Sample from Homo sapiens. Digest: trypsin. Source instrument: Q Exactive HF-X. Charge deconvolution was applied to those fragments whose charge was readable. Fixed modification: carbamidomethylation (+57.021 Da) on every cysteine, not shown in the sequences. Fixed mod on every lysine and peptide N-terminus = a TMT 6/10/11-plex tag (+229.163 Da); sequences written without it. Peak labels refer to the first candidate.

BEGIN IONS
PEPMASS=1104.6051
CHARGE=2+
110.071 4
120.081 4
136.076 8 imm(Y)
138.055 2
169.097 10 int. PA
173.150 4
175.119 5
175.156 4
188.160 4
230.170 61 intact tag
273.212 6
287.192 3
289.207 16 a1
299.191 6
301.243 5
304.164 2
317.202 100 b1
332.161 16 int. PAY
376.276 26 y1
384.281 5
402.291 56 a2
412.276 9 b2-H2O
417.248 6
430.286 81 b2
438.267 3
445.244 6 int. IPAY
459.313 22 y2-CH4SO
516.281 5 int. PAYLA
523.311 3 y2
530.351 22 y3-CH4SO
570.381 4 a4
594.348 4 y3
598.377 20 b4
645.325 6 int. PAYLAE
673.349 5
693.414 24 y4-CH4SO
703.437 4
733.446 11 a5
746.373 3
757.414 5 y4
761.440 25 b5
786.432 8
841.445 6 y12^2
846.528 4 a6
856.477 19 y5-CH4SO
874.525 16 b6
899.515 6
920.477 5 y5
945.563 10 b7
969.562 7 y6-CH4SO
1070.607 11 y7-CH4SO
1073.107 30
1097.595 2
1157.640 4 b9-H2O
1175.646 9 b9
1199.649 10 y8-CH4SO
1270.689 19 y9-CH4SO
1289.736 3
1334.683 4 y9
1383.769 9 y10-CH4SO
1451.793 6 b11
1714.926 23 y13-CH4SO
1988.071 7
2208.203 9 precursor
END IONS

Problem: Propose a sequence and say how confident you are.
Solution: SIPAYLAETLYYAM(+15.99)K
Confidence: 99%
Runners-up: none

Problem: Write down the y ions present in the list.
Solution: y1, y2, y3, y4, y5, y9 and y12.

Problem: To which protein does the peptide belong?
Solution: Annexin A5 (ANXA5, P08758), residues 246 to 260.

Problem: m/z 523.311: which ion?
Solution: What appears at m/z 523.311 is y2, namely the last 2 residues (MK), charge 1+.

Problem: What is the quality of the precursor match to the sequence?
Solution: From the calculated m/z, 1104.6050, an error of +0.1 ppm follows.